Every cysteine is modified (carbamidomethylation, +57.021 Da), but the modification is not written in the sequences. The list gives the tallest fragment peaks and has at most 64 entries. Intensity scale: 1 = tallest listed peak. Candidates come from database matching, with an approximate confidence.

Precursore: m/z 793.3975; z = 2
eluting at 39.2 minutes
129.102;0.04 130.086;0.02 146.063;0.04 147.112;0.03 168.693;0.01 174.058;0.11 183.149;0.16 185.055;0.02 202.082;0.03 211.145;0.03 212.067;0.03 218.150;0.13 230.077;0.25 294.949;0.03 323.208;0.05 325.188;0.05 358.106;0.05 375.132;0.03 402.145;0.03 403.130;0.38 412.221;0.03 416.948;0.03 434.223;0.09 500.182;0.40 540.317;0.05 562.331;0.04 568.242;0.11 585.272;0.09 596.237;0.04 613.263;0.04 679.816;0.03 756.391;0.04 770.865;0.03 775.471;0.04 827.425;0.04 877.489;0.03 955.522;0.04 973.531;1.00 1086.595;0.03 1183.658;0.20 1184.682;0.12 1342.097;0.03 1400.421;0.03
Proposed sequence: (carb)-MNNPIPSNLKSEAK
Estimated probability: 90%
Modified residues: carbamylation on the N-terminus; Theoretical neutral mass: 1584.7930 Da; Precursor error: -7.9 ppm; Backbone bonds with an ion: 7 of 13; Protein: SH3 domain-containing YSC84-like protein 1 (SH3YL1, Q96HL8); Protein's organism: Homo sapiens; Residues whose order the peaks leave open: M1-N3, P6-L9, S11-E12
Annotated peaks: y1-H2O at 129.102 | y1-NH3 at 130.086 | y1 at 147.112 | internal PI-CO at 183.149 | internal SN at 202.082 | internal PI at 211.145 | y2 at 218.150 | internal NPI at 325.188 | internal IPSN at 412.221 | y4 at 434.223 | b4 at 500.182 | y5 at 562.331 | y9-H2O at 955.522 | y9 at 973.531 | y10 at 1086.595 | y11 at 1183.658

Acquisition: This one is from Homo sapiens. Protease used: trypsin. Fragmented using HCD.